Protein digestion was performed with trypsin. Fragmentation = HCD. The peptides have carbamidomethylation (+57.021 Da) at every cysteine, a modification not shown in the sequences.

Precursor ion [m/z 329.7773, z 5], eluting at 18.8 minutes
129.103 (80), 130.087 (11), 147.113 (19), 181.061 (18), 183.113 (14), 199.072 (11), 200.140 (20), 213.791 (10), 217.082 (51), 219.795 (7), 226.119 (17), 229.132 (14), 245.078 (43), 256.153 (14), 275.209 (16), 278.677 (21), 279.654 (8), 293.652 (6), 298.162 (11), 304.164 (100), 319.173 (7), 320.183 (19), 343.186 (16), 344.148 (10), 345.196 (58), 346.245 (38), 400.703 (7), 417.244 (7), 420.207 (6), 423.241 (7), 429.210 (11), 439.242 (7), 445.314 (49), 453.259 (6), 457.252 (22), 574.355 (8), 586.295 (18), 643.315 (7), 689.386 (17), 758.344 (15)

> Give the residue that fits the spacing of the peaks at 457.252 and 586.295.
The observed gap, 129.043, agrees with the residue mass of glutamate (E), 129.043.

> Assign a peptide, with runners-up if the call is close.
RKGDEVDGVDEVAKK
Assignment confidence: 0.99
Also possible: none found

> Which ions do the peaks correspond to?
| m/z | ion |
|---|---|
| 129.103 | y1-H2O |
| 130.087 | y1-NH3 |
| 147.113 | y1 |
| 200.140 | internal AK |
| 217.082 | internal DE-CO |
| 229.132 | b4 2+ |
| 245.078 | internal DE |
| 275.209 | y2 |
| 278.677 | y5-H2O 2+ |
| 293.652 | b5 2+ |
| 343.186 | b6 2+ |
| 344.148 | internal DEV |
| 345.196 | y6 2+ |
| 346.245 | y3 |
| 400.703 | b7 2+ |
| 420.207 | b8-H2O 2+ |
| 423.241 | y8 2+ |
| 429.210 | b8 2+ |
| 439.242 | b4-H2O |
| 445.314 | y4 |
| 457.252 | b4 |
| 574.355 | y5 |
| 586.295 | b5 |
| 643.315 | y12-H2O 2+ |
| 689.386 | y6 |